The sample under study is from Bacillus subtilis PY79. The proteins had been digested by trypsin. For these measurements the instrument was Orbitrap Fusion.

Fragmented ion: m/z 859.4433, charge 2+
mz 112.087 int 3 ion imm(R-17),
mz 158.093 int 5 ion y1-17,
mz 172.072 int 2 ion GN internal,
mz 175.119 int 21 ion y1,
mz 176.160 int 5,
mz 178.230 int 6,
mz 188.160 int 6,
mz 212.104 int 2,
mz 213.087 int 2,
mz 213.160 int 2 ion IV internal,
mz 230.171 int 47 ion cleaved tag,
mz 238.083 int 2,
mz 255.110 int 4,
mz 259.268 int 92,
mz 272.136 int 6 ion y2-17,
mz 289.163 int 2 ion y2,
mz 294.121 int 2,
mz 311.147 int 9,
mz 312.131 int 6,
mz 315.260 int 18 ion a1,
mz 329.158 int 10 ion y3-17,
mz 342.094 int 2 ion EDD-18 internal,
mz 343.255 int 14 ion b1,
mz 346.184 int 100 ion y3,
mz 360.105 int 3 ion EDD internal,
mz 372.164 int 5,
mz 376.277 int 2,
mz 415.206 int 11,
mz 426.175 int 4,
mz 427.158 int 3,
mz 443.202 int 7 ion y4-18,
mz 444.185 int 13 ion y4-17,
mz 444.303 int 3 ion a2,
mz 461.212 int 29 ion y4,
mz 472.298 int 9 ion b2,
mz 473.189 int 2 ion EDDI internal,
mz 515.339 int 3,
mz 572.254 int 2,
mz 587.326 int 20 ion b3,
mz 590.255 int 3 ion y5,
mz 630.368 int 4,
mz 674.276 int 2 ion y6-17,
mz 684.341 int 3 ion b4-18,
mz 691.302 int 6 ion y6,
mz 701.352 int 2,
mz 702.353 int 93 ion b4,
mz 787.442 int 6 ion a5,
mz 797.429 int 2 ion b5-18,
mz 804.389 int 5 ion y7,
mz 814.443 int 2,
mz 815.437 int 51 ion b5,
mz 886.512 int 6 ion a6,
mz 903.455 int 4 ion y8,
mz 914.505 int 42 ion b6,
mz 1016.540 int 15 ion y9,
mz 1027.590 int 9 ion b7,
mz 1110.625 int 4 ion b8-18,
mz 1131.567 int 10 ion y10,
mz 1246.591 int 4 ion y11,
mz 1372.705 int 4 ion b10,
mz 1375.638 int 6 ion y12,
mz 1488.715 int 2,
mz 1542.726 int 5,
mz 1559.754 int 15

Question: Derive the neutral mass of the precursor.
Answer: Neutral mass: 1716.872 Da; formula: (m/z − 1.00728) × 2.

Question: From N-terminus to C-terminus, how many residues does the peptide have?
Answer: 13 amino acid residues.

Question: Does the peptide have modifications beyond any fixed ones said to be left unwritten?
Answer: Yes, the peptide is modified: a TMT 6/10/11-plex tag on the N-terminus and deamidation on N10.

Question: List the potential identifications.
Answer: (tmt)-IEDDIVITEN(deam)GNR - 0.99

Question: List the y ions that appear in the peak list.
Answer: y1, y2, y3, y4, y5, y6, y7, y8, y9, y10, y11 and y12.

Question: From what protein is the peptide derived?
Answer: Uncharacterized peptidase YqhT (yqhT, P54518), residues 329 to 341.